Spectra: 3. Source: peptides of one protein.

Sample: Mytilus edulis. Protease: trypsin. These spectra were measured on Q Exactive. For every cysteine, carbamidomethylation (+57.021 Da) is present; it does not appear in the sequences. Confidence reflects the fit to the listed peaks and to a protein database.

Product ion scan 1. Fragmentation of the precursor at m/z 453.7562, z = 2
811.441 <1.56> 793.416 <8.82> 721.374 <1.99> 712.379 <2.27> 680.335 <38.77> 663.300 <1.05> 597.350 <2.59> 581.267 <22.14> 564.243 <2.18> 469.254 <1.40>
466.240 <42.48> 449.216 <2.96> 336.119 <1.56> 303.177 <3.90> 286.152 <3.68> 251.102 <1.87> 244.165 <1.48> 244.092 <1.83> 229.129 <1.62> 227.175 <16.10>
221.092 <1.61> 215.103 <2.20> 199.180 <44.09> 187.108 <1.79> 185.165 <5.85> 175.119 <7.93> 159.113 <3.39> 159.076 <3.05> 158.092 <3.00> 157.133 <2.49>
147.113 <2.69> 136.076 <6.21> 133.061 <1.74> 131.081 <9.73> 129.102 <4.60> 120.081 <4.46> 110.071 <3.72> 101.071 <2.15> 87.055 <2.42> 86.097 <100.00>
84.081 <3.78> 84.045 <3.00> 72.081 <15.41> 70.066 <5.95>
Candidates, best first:
* LLVDYGAR | near certain, 99%
Peak assignments: {"immonium L/I": 86.097, "a2": 199.180, "y4": 466.240, "y6": 680.335, "y5": 581.267, "b2": 227.175, "immonium V": 72.081, "y7": 793.416, "y1": 175.119, "immonium Y": 136.076, "y3": 303.177, "y3-NH3": 286.152, "y1-NH3": 158.092, "y4-NH3": 449.216, "int(VD)": 215.103, "y5-NH3": 564.243, "int(VD-CO)": 187.108, "y2-NH3": 229.129, "int(YG)": 221.092, "int(DYG)": 336.119}

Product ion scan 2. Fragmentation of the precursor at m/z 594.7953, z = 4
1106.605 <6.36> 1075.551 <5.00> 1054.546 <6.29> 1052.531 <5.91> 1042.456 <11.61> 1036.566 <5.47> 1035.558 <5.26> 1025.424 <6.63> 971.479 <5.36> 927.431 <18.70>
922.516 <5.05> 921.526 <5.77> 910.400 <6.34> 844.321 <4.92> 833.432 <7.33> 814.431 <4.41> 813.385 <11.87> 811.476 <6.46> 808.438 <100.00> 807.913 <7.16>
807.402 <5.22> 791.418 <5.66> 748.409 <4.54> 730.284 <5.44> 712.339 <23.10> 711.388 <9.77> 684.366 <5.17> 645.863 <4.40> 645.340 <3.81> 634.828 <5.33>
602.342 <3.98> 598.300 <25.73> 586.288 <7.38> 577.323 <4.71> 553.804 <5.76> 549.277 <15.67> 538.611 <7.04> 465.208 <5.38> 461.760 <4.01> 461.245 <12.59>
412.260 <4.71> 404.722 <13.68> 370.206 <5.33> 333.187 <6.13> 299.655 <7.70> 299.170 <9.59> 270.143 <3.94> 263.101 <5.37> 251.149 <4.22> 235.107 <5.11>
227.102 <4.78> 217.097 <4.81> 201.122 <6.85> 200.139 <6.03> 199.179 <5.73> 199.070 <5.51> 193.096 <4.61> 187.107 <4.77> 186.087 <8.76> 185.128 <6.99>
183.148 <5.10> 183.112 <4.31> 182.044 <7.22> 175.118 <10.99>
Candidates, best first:
* DM(ox)SHDKNLEALANIPIHQSAR | near certain, 99%
Peak assignments: {"y7": 808.438, "y5": 598.300, "y7++": 404.722, "y4": 461.245, "y1": 175.118, "y6": 711.388, "int(LAN)": 299.170, "int(AN)": 186.087, "y5++": 299.655, "int(AL)": 185.128, "y10": 1106.605, "y3": 333.187, "y8": 921.526, "y10++": 553.804, "y7-NH3": 791.418, "b2-CH4SO": 199.070, "y9 M+1": 1036.566, "b6": 730.284, "int(ALAN)": 370.206, "y9": 1035.558, "b7": 844.321, "y12++": 645.863, "int(IH)": 251.149}

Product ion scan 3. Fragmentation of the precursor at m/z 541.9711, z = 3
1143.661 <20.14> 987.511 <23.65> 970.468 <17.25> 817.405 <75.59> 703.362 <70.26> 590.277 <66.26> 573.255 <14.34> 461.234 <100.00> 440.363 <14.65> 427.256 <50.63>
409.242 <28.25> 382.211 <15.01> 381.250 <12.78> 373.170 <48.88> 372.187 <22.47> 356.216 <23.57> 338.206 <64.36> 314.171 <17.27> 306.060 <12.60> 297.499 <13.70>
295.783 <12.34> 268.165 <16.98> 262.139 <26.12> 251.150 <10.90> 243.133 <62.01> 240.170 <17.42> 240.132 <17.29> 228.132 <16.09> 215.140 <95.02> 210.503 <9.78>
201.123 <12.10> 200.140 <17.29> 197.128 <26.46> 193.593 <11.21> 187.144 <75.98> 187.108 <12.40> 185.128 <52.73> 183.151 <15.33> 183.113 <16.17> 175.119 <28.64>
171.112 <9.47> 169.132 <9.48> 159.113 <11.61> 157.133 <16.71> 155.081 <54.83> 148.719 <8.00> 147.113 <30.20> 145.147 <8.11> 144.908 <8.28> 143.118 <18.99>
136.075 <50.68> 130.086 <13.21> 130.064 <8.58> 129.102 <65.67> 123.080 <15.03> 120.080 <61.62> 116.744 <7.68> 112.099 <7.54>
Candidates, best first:
* ELLALPGINLEAQDK | near certain, 99%
Peak assignments: {"y4": 461.234, "a2": 215.140, "y7": 817.405, "y6": 703.362, "y5": 590.277, "y1-H2O": 129.102, "b3-H2O": 338.206, "b2": 243.133, "int(PG)": 155.081, "int(LA)": 185.128, "b4": 427.256, "y3-NH3": 373.170, "y1": 147.113, "b4-H2O": 409.242, "y2": 262.139, "y9": 987.511, "b3": 356.216, "y3-H2O": 372.187, "int(GI-CO)": 143.118, "int(IN-CO)": 200.140, "int(LEA)": 314.171, "int(LPG)": 268.165, "int(LA-CO)": 157.133, "int(IN)": 228.132, "int(PGIN)": 382.211, "y5-NH3": 573.255, "y1-NH3": 130.086, "int(LPGI)": 381.250, "int(GI)": 171.112}

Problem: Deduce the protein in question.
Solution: TRPA1 (MEDL_34026, A0A8S3SII9).

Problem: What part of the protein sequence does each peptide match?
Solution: DMSHDKNLEALANIPIHQSAR (119-139), ELLALPGINLEAQDK (290-304), LLVDYGAR (433-440).

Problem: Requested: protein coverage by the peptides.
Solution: 44 of 1102 residues covered (4%).